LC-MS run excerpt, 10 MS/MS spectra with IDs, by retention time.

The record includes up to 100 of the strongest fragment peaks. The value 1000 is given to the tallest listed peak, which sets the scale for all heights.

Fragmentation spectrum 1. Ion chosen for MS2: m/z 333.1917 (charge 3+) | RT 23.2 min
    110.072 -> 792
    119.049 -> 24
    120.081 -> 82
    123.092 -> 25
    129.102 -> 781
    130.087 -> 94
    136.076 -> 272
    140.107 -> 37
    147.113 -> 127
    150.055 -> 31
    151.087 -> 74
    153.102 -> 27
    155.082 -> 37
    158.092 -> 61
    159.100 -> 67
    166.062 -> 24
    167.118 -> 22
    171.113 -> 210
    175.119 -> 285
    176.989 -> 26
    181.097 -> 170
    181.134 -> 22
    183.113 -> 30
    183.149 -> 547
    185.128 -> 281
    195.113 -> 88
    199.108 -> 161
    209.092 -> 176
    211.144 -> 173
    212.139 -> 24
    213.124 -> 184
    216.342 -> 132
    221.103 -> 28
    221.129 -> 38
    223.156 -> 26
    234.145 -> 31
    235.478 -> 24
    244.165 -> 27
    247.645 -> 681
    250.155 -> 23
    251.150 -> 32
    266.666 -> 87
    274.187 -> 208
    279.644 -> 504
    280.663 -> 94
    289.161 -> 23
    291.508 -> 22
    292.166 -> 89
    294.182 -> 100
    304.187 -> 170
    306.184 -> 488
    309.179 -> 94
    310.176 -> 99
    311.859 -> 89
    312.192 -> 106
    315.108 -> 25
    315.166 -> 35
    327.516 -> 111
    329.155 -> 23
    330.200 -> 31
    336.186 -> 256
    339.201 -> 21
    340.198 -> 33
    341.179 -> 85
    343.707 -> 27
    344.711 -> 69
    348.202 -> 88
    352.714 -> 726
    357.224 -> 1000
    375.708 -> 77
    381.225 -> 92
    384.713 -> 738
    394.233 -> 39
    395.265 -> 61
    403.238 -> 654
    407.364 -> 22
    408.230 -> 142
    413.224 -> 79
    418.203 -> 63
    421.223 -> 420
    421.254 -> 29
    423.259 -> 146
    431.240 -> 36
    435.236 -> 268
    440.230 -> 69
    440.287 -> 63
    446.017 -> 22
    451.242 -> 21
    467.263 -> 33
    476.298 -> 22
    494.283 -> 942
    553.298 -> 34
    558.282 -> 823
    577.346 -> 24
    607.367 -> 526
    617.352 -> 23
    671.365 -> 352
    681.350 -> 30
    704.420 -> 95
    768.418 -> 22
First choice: KTPLHM[Oxidation]VR
Confidence in the match: 99%
Mods: oxidation on M6
Calculated mass: 996.5539 Da
Mass error: -0.6 ppm
Backbone bonds with an ion: 7 of 7
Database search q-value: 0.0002
Ion assignments: 357.224 y3-CH4SO | 494.283 y4-CH4SO | 558.282 y4 | 110.072 immonium H | 384.713 y6++ | 352.714 y6-CH4SO++ | 247.645 y4-CH4SO++ | 403.238 y7-CH4SO++ | 607.367 y5-CH4SO | 279.644 y4++ | 421.223 y3 | 671.365 y5 | 175.119 y1 | 435.236 y7++ | 336.186 y5++ | 274.187 y2 | 213.124 b2-NH3 | 304.187 y5-CH4SO++ | 423.259 b4-NH3 | 327.516 parent-NH3+++ | 312.192 int TPL | 294.182 int TPL-H2O | 310.176 b3-NH3 | 704.420 y6-CH4SO | 280.663 b5-NH3++ | 311.859 parent-CH4SO+++ | 348.202 int PLH | 440.287 b4 | 158.092 y1-NH3 | 212.139 b2-H2O | 577.346 b5 | 768.418 y6

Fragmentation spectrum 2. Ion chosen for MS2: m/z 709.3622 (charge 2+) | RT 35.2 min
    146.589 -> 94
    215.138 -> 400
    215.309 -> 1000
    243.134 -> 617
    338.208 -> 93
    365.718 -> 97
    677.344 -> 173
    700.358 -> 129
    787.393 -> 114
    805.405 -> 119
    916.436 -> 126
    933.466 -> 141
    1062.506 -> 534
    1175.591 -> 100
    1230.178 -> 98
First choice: ELIEQQSEDKAK
Confidence in the match: 90%
Mods: none
Calculated mass: 1416.7096 Da
Mass error: +0.1 ppm
Backbone bonds with an ion: 5 of 11
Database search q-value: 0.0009
Ion assignments: 243.134 b2 | 1062.506 y9 | 215.138 a2 | 677.344 y6 | 933.466 y8 | 700.358 parent-H2O++ | 916.436 y8-NH3 | 805.405 y7 | 787.393 y7-H2O | 1175.591 y10 | 338.208 b3-H2O

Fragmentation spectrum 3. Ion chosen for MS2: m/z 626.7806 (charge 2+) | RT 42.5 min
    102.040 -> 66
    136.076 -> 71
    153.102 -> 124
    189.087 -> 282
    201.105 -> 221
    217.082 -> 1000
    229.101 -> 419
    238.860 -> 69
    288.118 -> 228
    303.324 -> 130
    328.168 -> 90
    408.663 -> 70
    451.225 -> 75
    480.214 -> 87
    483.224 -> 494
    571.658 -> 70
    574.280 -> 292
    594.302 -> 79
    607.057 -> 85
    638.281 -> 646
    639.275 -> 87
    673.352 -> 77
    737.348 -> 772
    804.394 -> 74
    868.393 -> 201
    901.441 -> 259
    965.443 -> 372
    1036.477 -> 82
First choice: SEAPMVGTGM[Oxidation]EK
Confidence in the match: 99%
Mods: oxidation on M10
Calculated mass: 1251.5475 Da
Mass error: -0.7 ppm
Backbone bonds with an ion: 6 of 11
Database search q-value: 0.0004
Ion assignments: 217.082 b2 | 737.348 y7 | 638.281 y6 | 483.224 y9++ | 229.101 int PM | 965.443 y9 | 574.280 y6-CH4SO | 189.087 a2 | 901.441 y9-CH4SO | 288.118 b3 | 201.105 int PM-CO | 868.393 y8 | 328.168 int PMV | 480.214 y4 | 1036.477 y10 | 673.352 y7-CH4SO | 451.225 y9-CH4SO++ | 804.394 y8-CH4SO

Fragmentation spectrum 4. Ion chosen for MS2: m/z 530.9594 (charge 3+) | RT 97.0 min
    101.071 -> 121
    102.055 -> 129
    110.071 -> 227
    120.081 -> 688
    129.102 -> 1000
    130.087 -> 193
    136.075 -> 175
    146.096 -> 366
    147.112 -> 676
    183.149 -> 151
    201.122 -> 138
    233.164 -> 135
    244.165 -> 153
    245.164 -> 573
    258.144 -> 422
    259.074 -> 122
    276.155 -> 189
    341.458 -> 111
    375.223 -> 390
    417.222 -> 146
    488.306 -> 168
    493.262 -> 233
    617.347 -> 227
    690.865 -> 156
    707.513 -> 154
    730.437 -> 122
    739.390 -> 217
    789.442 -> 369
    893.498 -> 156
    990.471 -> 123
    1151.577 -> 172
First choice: IPTKEEYLEIVEK
Confidence in the match: 99%
Mods: none
Calculated mass: 1589.8552 Da
Mass error: +0.7 ppm
Backbone bonds with an ion: 10 of 12
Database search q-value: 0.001
Ion assignments: 129.102 y1-H2O | 147.112 y1 | 258.144 y2-H2O | 375.223 y3 | 493.262 y12+++ | 617.347 y5 | 739.390 y12++ | 130.087 y1-NH3 | 276.155 y2 | 136.075 immonium Y | 1151.577 y9 | 488.306 y4 | 893.498 y7 | 690.865 y11++ | 183.149 a2 | 102.055 immonium E | 730.437 y6

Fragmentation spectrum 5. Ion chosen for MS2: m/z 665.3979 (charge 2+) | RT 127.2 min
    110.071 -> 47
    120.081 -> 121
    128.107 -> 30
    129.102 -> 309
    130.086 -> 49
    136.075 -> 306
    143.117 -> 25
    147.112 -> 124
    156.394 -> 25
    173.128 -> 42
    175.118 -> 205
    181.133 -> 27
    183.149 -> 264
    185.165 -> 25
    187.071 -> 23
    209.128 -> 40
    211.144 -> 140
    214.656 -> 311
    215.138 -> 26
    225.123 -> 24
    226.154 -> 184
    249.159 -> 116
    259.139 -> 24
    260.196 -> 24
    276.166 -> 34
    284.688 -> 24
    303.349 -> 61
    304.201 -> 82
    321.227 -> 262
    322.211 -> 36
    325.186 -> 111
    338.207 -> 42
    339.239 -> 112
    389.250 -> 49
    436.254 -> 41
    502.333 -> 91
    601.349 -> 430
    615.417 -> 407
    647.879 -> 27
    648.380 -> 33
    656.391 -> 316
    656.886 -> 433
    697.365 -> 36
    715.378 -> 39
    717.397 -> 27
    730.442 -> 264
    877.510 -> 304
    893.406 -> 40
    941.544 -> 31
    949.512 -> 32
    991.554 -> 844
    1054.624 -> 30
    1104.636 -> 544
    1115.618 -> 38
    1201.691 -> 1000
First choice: KPLNFDLLITR
Confidence in the match: 99%
Mods: none
Calculated mass: 1328.7816 Da
Mass error: -0.3 ppm
Backbone bonds with an ion: 10 of 10
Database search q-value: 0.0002
Ion assignments: 1201.691 y10 | 991.554 y8 | 1104.636 y9 | 656.886 parent-NH3++ | 601.349 y10++ | 615.417 y5 | 656.391 parent-H2O++ | 877.510 y7 | 183.149 int PL-CO | 730.442 y6 | 321.227 b3-H2O | 175.118 y1 | 226.154 b2 | 211.144 int PL | 120.081 immonium F | 339.239 b3 | 325.186 int PLN | 502.333 y4 | 389.250 y3 | 436.254 b4-NH3 | 209.128 b2-NH3 | 715.378 b6 | 697.365 b6-H2O | 322.211 b3-NH3 | 276.166 y2 | 941.544 b8 | 1054.624 b9 | 215.138 int IT | 259.139 y2-NH3

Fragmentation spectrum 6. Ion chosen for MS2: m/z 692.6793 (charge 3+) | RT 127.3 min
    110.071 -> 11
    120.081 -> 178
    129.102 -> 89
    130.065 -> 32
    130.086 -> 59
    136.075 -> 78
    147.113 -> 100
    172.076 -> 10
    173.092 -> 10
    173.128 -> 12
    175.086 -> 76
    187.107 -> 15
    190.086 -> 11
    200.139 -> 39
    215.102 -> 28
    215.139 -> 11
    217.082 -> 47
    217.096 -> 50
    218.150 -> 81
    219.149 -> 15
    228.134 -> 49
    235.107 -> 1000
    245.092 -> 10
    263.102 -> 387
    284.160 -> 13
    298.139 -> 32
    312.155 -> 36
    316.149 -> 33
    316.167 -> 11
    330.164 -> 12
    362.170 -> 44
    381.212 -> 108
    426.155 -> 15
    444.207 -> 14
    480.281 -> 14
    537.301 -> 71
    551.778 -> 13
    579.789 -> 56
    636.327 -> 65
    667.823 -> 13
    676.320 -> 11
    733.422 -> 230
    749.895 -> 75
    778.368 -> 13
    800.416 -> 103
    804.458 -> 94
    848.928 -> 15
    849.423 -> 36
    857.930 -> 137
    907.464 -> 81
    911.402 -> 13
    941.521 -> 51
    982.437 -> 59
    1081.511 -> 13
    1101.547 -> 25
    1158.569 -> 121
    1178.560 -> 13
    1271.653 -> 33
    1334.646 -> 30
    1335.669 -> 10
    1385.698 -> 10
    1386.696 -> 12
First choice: DFVDTLNLGC[Carbamidomethyl]HAPVGVYAK
Confidence in the match: 99%
Mods: carbamidomethylation on C10
Calculated mass: 2075.0146 Da
Mass error: +0.7 ppm
Backbone bonds with an ion: 16 of 18
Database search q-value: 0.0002
Ion assignments: 235.107 a2 | 263.102 b2 | 733.422 y7 | 120.081 immonium F | 857.930 y16++ | 1158.569 y11 | 381.212 y3 | 800.416 y15++ | 147.113 y1 | 804.458 y8 | 129.102 y1-H2O | 218.150 y2 | 907.464 y17++ | 136.075 immonium Y | 749.895 y14++ | 537.301 y5 | 636.327 y12++ | 130.086 y1-NH3 | 579.789 y11++ | 941.521 y9 | 228.134 int LN | 217.082 int DT | 362.170 b3 | 200.139 y2-H2O | 312.155 int DTL-H2O | 849.423 y16-NH3++ | 316.149 int VDT | 1271.653 y12 | 298.139 int VDT-H2O | 215.102 int VD | 1101.547 y10 | 187.107 int VD-CO | 426.155 int GC[Carbamidomethyl]HA | 848.928 y16-H2O++ | 480.281 y4 | 444.207 int DTLN | 330.164 int DTL | 1386.696 y13 isotope | 110.071 immonium H | 215.139 int TL | 245.092 b2-H2O | 1385.698 y13

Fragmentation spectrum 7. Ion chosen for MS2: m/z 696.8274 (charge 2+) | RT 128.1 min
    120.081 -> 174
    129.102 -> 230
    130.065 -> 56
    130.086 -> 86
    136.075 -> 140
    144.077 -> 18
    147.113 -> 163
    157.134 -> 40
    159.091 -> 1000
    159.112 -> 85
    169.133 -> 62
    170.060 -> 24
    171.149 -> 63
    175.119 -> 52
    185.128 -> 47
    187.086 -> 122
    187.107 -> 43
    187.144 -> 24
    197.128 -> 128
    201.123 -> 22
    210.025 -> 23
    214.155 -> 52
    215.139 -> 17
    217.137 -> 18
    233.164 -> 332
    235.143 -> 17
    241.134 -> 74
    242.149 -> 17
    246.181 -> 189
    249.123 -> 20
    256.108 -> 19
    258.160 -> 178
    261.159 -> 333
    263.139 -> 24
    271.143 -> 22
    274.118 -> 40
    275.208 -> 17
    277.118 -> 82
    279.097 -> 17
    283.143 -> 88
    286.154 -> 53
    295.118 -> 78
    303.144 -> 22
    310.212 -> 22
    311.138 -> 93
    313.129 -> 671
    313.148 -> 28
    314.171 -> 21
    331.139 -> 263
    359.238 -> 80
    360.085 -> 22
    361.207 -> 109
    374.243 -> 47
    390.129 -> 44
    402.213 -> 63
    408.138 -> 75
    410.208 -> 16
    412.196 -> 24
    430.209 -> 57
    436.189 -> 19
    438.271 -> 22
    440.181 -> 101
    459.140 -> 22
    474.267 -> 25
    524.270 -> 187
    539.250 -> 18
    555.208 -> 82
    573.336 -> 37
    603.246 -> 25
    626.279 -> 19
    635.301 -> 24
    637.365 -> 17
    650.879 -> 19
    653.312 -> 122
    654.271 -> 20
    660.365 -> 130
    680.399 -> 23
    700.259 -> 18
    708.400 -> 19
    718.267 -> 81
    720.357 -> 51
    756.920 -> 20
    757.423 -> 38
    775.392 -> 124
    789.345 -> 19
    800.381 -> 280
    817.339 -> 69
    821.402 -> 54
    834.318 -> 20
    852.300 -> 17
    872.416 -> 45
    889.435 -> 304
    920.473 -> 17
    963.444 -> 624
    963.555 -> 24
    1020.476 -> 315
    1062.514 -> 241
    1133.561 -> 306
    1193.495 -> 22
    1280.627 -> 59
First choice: GSWVYFEYDVK
Confidence in the match: 99%
Mods: none
Calculated mass: 1391.6398 Da
Mass error: +0.3 ppm
Backbone bonds with an ion: 8 of 10
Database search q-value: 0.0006
Ion assignments: 159.091 immonium W | 313.129 b3-H2O | 963.444 y7 | 800.381 y6 | 331.139 b3 | 1062.514 y8 | 129.102 y1-H2O | 246.181 y2 | 524.270 y4 | 258.160 int WV-CO | 120.081 immonium F | 147.113 y1 | 136.075 immonium Y | 653.312 y5 | 361.207 y3 | 440.181 int YFE | 311.138 int YF | 283.143 int YF-CO | 130.086 y1-NH3 | 555.208 int FEYD | 277.118 int FE | 408.138 int EYD | 402.213 a4 | 430.209 b4 | 286.154 int WV | 390.129 int EYD-H2O | 274.118 int SW | 603.246 int YFEY | 412.196 b4-H2O | 635.301 y5-H2O | 263.139 int VY | 303.144 a3 | 249.123 int FE-CO | 256.108 int SW-H2O | 539.250 int VYFE | 279.097 int YD | 235.143 int VY-CO | 410.208 int VYF
Further peaks fit a co-eluting peptide: IFLMNDSVDLAR, 2+, precursor 697.36. Ions: 175.119 y1 | 261.159 b2 | 359.238 y3 | 374.243 b3 | 474.267 y4 | 573.336 y5 | 660.365 y6 | 775.392 y7 | 889.435 y8 | 1020.476 y9 | 1133.561 y10 | 1280.627 y11

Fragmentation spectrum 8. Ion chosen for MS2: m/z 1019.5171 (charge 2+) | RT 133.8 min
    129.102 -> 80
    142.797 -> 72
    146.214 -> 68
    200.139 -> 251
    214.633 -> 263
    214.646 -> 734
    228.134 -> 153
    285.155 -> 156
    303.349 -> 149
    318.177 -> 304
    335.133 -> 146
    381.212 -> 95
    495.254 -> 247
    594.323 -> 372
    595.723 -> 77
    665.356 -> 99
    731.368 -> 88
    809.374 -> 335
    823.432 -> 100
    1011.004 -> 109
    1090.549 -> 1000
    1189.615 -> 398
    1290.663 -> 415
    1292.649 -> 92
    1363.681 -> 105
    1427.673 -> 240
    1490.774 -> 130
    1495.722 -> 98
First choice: QVGLNVASDALM[Oxidation]SASFIGNK
Confidence in the match: 90%
Mods: oxidation on M12
Calculated mass: 2037.0201 Da
Mass error: -0.2 ppm
Backbone bonds with an ion: 6 of 19
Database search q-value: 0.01
Ion assignments: 594.323 b6-NH3 | 318.177 y3 | 200.139 a2 | 495.254 b5-NH3 | 1427.673 y14 | 285.155 b3 | 228.134 b2 | 1011.004 parent-NH3++ | 1363.681 y14-CH4SO | 823.432 y8 | 665.356 y6 | 381.212 b4-NH3 | 1292.649 y13-CH4SO | 129.102 y1-H2O

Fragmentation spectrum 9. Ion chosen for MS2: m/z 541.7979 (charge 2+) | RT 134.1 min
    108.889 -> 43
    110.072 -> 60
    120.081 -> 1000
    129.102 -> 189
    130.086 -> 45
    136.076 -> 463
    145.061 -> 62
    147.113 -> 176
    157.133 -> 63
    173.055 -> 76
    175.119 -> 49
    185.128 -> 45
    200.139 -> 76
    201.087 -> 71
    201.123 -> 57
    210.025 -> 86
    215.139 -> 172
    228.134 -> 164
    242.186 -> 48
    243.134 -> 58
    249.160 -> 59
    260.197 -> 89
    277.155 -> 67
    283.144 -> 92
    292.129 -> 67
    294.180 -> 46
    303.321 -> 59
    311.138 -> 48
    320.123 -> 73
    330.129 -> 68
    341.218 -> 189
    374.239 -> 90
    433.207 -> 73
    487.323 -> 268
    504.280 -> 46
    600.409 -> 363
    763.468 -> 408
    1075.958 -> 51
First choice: DGFYIINIK
Confidence in the match: 99%
Mods: none
Calculated mass: 1081.5808 Da
Mass error: +0.4 ppm
Backbone bonds with an ion: 7 of 8
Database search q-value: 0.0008
Ion assignments: 120.081 immonium F | 136.076 immonium Y | 763.468 y6 | 600.409 y5 | 487.323 y4 | 129.102 y1-H2O | 341.218 int IIN | 147.113 y1 | 228.134 int IN | 283.144 int FY-CO | 374.239 y3 | 260.197 y2 | 173.055 b2 | 200.139 int IN-CO | 320.123 b3 | 292.129 a3 | 277.155 int YI | 145.061 a2 | 249.160 int YI-CO | 242.186 y2-H2O | 311.138 int FY | 504.280 int YIIN | 130.086 y1-NH3

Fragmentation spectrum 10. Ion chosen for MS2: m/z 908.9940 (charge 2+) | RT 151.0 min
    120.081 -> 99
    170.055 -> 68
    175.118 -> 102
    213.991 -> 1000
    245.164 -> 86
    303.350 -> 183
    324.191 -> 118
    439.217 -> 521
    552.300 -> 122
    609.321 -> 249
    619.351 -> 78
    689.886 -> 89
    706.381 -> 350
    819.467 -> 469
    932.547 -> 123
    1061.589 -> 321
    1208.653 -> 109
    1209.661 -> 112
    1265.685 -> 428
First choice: [Gln->pyro-Glu]-QLVDLGFEIISTGGTKR
Confidence in the match: 99%
Mods: cyclisation to pyroglutamate on the N-terminus
Calculated mass: 1815.9731 Da
Mass error: +0.2 ppm
Backbone bonds with an ion: 10 of 16
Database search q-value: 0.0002
Ion assignments: 439.217 b4 | 819.467 y8 | 1265.685 y12 | 706.381 y7 | 1061.589 y10 | 609.321 b6 | 932.547 y9 | 552.300 b5 | 324.191 b3 | 1209.661 y11 isotope | 1208.653 y11 | 175.118 y1 | 120.081 immonium F | 689.886 y13++ | 619.351 y6

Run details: Sample from Nautilia sp. PV-1. Sample details: strain: PV-1; material: cells; genome: NZ_CP026530. The digest was prepared with trypsin. Data were collected on Q Exactive HF.